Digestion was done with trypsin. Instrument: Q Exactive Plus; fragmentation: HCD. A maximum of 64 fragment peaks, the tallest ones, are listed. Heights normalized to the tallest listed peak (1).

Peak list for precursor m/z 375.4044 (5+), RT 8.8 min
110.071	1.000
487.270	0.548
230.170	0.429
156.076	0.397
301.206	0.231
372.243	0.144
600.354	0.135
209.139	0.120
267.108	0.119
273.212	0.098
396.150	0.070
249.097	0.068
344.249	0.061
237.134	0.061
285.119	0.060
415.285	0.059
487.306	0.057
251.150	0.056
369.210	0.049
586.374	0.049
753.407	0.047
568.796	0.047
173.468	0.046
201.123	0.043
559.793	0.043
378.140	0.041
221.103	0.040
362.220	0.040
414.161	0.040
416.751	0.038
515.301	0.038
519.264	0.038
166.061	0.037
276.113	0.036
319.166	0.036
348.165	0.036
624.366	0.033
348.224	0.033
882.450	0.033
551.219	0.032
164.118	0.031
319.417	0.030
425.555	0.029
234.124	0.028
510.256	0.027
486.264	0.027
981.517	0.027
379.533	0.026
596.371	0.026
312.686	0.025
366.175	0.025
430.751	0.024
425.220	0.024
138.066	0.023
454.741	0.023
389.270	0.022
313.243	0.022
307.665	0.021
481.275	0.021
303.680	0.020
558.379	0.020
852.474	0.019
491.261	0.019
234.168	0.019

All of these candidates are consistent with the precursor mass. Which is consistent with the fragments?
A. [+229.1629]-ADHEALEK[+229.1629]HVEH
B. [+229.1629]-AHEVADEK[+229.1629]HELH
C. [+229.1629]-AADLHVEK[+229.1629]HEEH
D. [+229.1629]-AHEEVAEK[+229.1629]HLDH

C; [+229.1629]-AADLHVEK[+229.1629]HEEH. Series b and y, matched ions: 3 for A, 5 for B, 15 for C and 2 for D.

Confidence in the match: 99%
Ions assigned: imm(H) 110.071; y1-H2O 138.066; y1 156.076; int(HV-CO) 209.139; tag ion 230.170; int(HV) 237.134; int(LH) 251.150; y2-H2O 267.108; a1 273.212; y4++ 276.113; y2 285.119; b1 301.206; a2 344.249; int(DLH) 366.175; b5++ 369.210; b2 372.243; y7+++ 379.533; y3-H2O 396.150; y3 414.161; y8+++ 425.220; y8+++ iso1 425.555; y5++ 454.741; b3 487.270; int(EK[+229.1629]) 487.306; y6-H2O++ 510.256; y6++ 519.264; y4 551.219; y7-H2O++ 559.793; y7++ 568.796; int(VEK[+229.1629]) 586.374; b4 600.354; int(EK[+229.1629]H) 624.366; int(EK[+229.1629]HE) 753.407